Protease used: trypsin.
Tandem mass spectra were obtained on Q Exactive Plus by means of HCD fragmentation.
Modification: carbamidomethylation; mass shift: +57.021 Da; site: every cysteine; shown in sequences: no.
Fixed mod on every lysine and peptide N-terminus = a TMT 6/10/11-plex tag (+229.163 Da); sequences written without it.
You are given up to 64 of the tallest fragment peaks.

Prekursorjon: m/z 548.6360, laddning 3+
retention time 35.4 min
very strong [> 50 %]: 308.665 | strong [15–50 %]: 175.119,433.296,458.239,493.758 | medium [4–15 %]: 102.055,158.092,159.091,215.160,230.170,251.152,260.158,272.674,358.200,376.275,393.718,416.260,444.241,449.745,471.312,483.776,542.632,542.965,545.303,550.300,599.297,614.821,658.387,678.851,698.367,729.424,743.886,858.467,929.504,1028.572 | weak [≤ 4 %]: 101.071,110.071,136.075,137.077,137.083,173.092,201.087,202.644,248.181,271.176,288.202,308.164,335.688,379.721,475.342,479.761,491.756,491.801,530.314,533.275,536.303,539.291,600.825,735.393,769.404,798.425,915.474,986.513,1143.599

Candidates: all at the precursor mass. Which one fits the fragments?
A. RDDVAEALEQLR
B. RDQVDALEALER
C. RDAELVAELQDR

A: RDDVAEALEQLR. b and y ion matches: 22 for A, 4 for B and 4 for C.

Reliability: 0.99
Labelled peaks:
m/z 101.071: Imm-Q
m/z 102.055: Imm-E
m/z 158.092: y1-NH3+
m/z 173.092: internal AE-CO
m/z 175.119: y1+
m/z 201.087: internal AE
m/z 230.170: cleaved tag
m/z 251.152: b2++
m/z 271.176: y2-NH3+
m/z 288.202: y2+
m/z 308.665: b3++
m/z 358.200: b4++
m/z 393.718: b5++
m/z 416.260: y3+
m/z 458.239: b6++
m/z 493.758: b7++
m/z 542.632: precursor-H2O+++
m/z 542.965: precursor-H2O+++ isotope
m/z 545.303: y4+
m/z 550.300: b8++
m/z 599.297: b3-NH3+
m/z 614.821: b9++
m/z 658.387: y5+
m/z 678.851: b10++
m/z 698.367: b4-NH3+
m/z 729.424: y6+
m/z 735.393: b11++
m/z 769.404: b5-NH3+
m/z 858.467: y7+
m/z 915.474: b6+
m/z 929.504: y8+
m/z 986.513: b7+
m/z 1028.572: y9+
m/z 1143.599: y10+